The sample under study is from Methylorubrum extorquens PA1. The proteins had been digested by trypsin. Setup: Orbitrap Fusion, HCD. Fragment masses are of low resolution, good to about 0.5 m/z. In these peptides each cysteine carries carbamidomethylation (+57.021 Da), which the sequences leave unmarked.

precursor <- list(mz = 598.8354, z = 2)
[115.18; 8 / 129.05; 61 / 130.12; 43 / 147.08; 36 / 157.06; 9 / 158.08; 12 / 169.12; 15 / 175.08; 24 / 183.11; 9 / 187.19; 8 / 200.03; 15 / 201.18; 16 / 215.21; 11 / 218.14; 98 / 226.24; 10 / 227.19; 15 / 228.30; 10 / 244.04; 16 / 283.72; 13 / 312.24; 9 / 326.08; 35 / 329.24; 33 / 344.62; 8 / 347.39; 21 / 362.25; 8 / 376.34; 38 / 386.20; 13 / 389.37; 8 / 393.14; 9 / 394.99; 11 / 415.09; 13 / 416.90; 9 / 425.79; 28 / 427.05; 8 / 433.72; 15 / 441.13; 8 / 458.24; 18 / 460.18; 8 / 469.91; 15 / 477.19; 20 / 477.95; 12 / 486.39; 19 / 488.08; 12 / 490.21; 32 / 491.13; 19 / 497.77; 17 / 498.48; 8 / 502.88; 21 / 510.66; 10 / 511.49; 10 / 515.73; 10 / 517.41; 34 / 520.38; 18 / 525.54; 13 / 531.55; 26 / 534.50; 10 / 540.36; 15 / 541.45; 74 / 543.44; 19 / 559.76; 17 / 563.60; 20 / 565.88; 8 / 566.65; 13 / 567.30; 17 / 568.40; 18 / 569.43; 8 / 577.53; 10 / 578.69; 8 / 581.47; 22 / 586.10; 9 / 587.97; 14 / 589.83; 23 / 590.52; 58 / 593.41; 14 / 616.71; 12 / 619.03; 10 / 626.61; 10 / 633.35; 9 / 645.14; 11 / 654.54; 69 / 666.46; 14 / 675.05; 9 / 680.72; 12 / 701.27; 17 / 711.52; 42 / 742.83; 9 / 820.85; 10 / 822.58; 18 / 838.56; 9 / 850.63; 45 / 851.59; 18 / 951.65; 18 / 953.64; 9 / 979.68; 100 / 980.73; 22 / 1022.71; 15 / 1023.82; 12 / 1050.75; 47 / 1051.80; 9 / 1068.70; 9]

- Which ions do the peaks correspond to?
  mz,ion
147.08,y1 +K
218.14,y2 +A
347.39,y3 +E
543.44,y5 +PV
711.52,y7 +PA
953.64,y9 +IE
486.39,b4
654.54,b6 +PA
376.34,b7^2+ +P
850.63,b8 +V
979.68,b9 +E
1050.75,b10 +A
226.24,b2-18
227.19,b2-17
822.58,y8-18 or a8
851.59,b8 iso1
980.73,b9 iso1
1051.80,b10 iso1

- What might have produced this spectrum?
  SRIEPAPVEAK 0.99

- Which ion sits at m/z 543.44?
  m/z 543.44 = y5; the last 5 residues (PVEAK), charge 1+.